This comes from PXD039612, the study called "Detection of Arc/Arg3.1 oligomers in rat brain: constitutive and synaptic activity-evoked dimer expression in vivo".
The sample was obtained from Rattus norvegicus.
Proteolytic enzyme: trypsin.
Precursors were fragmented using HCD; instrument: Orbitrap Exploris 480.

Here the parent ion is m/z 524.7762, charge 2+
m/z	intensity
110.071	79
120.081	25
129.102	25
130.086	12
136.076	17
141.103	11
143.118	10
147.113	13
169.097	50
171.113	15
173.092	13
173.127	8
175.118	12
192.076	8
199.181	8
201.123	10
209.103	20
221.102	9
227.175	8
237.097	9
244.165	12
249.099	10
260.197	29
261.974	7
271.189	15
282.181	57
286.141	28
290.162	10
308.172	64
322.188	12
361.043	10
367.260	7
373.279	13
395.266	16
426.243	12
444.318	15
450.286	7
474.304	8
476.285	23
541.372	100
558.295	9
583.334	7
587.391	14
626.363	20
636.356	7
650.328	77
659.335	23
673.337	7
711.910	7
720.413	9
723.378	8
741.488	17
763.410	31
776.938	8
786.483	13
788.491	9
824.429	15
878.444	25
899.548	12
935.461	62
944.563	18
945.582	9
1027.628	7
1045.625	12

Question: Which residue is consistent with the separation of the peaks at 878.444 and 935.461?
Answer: The interval measures 57.017 and matches glycine (G), residue mass 57.021.

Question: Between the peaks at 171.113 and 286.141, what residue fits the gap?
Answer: The peaks are 115.028 apart, matching aspartate (D) with residue mass 115.027.

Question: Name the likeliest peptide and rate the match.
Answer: LGDIC[Propionamide]TSLR
Estimated probability: 90%

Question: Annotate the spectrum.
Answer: y1 +R = 175.118, y4 +TSL = 476.285, y5 +C[Propionamide] = 650.328, y6 +I = 763.410, y7 +D = 878.444, y8 +G = 935.461, b2 +LG = 171.113, b3 +D = 286.141, a2 = 143.118